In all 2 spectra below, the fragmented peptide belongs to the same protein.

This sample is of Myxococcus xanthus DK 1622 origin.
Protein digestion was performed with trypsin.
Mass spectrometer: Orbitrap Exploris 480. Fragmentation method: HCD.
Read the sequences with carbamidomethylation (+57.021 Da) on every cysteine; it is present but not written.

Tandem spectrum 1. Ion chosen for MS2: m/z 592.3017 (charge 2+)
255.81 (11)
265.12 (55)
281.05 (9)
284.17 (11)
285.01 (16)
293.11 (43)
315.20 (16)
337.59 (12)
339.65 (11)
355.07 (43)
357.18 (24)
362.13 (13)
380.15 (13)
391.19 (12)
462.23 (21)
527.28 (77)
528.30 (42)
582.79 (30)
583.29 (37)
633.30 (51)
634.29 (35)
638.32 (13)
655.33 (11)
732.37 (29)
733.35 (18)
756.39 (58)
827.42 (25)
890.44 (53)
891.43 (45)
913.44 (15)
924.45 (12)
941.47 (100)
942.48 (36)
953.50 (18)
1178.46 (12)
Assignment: LENATQPDAPK 0.99
Annotated peaks:
* 315.20 = y3
* 357.18 = b3
* 462.23 = y9-H2O 2+
* 527.28 = y5
* 756.39 = y7
* 827.42 = y8
* 941.47 = y9

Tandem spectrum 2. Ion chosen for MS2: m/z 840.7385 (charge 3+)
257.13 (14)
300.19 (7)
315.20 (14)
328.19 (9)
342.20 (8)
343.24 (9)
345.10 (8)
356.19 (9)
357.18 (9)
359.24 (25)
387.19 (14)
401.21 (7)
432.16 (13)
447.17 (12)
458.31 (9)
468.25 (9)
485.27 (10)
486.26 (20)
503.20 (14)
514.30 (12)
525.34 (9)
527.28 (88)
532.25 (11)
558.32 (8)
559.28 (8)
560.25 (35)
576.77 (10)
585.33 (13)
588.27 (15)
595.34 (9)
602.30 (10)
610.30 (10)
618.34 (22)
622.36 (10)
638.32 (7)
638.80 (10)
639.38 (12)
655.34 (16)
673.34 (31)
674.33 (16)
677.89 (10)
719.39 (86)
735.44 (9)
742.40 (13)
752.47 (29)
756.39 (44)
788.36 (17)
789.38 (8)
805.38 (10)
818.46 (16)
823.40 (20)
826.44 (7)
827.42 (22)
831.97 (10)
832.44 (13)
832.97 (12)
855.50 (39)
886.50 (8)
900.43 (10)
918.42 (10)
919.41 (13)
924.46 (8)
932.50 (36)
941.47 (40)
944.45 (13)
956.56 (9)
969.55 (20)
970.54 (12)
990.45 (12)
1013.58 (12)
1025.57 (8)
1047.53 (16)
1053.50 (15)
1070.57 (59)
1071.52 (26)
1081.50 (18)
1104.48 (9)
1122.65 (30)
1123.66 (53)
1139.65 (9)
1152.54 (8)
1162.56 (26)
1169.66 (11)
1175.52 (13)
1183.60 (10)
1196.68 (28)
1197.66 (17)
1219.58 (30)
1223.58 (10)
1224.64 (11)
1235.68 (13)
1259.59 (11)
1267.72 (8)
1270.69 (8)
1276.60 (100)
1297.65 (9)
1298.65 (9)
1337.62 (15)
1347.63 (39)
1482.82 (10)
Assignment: VTGLDVN(deam)MSYAANLENATQPDAPK 0.95
Annotated peaks:
* 257.13 = internal AAN
* 315.20 = y3
* 328.19 = internal LDV
* 387.19 = internal TGLD
* 468.25 = b5-H2O
* 486.26 = b5
* 527.28 = y5
* 585.33 = b6
* 638.32 = y6-NH3
* 655.34 = y6
* 756.39 = y7
* 827.42 = y8
* 900.43 = b9-H2O
* 918.42 = b9
* 924.46 = y9-NH3
* 941.47 = y9
* 1053.50 = y10-NH3
* 1081.50 = b10
* 1152.54 = b11
* 1183.60 = y11
* 1223.58 = b12
* 1297.65 = y12
* 1298.65 = y12 isotope
* 1337.62 = b13

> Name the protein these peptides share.
Pyruvate dehydrogenase complex, E1 component, pyruvate dehydrogenase, beta subunit (pdhB, Q1D8Y7).

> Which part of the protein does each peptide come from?
VTGLDVNMSYAANLENATQPDAPK (291-314), LENATQPDAPK (304-314).

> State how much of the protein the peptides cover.
Coverage 7% (24/328 residues).